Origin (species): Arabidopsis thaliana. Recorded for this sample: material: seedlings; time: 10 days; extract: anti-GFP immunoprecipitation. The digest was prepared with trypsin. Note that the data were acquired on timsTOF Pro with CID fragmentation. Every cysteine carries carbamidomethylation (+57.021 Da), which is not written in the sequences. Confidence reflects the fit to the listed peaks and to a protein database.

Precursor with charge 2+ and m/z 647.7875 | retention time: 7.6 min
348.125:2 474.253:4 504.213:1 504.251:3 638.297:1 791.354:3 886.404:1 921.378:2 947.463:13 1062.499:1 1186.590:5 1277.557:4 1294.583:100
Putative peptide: MTDTRADEAER
Probability correct: 60%
Observed mass: 1293.560 Da
Annotation:
m/z 348.125: b3
m/z 947.463: y8
m/z 1062.499: y9